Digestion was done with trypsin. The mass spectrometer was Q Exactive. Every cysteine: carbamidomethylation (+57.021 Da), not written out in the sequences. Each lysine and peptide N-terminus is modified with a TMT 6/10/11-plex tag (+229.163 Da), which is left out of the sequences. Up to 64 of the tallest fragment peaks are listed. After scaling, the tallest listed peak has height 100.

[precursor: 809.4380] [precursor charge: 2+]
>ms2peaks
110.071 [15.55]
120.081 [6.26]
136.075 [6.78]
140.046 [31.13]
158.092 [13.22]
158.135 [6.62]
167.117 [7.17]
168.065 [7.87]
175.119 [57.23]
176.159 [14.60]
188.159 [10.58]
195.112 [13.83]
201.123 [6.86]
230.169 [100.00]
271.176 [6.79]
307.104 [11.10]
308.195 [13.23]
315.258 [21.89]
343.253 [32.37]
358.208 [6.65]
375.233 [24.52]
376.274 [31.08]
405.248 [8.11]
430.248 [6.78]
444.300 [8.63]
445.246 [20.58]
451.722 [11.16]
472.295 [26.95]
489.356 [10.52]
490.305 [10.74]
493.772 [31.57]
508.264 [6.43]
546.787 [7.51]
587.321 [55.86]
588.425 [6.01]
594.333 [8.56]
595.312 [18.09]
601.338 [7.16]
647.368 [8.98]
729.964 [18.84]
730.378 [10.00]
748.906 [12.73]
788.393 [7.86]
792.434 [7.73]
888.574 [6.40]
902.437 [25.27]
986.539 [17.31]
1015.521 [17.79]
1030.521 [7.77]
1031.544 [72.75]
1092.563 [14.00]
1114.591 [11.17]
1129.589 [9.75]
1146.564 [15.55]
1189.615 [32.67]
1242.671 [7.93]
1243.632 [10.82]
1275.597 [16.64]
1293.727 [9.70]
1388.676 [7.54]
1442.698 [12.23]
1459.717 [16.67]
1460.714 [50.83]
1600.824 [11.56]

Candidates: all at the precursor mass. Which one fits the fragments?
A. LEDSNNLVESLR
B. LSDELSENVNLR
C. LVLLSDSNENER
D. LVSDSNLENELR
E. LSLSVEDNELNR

LEDSNNLVESLR, listed as A. Series b and y, matched ions: 12 for A, 3 for B, 3 for C, 3 for D and 3 for E.

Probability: 99%
Matched peaks:
158.092,y1-NH3
175.119,y1
230.169,tag ion
271.176,y2-NH3
315.258,a1
343.253,b1
358.208,y3-NH3
375.233,y3
444.300,a2
472.295,b2
587.321,b3
788.393,b5
902.437,b6
1015.521,b7
1031.544,y9
1114.591,b8
1146.564,y10
1243.632,b9